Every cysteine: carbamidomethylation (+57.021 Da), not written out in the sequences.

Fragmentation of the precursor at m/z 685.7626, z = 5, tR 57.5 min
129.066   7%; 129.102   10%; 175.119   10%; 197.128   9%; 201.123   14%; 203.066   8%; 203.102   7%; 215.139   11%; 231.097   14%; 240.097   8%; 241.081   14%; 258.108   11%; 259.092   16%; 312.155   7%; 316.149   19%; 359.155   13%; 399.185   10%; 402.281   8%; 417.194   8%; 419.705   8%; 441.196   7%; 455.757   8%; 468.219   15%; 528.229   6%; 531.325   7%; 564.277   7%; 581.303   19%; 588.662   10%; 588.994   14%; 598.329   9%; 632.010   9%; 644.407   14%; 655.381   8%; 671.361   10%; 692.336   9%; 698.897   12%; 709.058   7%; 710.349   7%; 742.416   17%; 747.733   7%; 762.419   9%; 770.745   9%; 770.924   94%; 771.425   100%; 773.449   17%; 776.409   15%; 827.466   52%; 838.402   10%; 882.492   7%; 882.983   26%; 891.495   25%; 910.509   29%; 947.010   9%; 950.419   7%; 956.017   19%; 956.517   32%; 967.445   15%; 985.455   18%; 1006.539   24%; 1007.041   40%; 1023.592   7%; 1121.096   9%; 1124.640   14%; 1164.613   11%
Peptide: ENKNLQEEISDLTEQLGSSGKTIHELEKVR, probability 0.90
Mods: none; Elemental formula: C144H242N42O54; Mass error: +8.3 ppm; Share of listed intensity explained: 85%; Bonds covered: 19 of 29; Observed mass: 3423.777 Da; Order taken from the database: E1-E8, S10-D11, G20-K21, K28-V29
Explained peaks: 175.12 is y1, 197.13 is int. LT-H2O, 201.12 is int. IS, 203.07 is int. SD, 203.10 is int. TE-CO, 215.14 is int. LT, 231.10 is int. TE, 240.10 is int. QE-H2O, 241.08 is int. EE-H2O, 258.11 is int. QE, 259.09 is int. EE, 316.15 is int. ISD, 359.16 is int. TEQ, 402.28 is y3, 417.19 is int. SDLT, 419.71 is b7-H2O(2+), 455.76 is y7(2+), 468.22 is b4-H2O, 531.33 is y4, 581.30 is b5-H2O, 644.41 is y5, 655.38 is y11(2+), 671.36 is y18(3+), 698.90 is y12(2+), 709.06 is y19(3+), 710.35 is b6-NH3, 742.42 is y13(2+), 770.92 is y14(2+), 771.43 is y14(2+) isotope, 773.45 is y6, 776.41 is y21(3+), 827.47 is y15(2+), 838.40 is b7-H2O, 882.49 is y16-H2O(2+), 882.98 is y16-NH3(2+), 891.50 is y16(2+), 910.51 is y7, 947.01 is y17-H2O(2+), 956.02 is y17(2+), 956.52 is y17(2+) isotope, 967.45 is b8-H2O, 985.46 is b8, 1006.54 is y18(2+), 1007.04 is y18(2+) isotope, 1023.59 is y8, 1124.64 is y9

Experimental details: The sample was prepared from Homo sapiens. The sample: clinical group: histologically normal; time: fetal; material: heart; extract: basic reversed-phase peptide fractionation; method: basic reversed-phase fractionation, LTQ Orbitrap Elite; fraction: 04. Proteins were subjected to digestion with trypsin. Tandem mass spectra were obtained by HCD.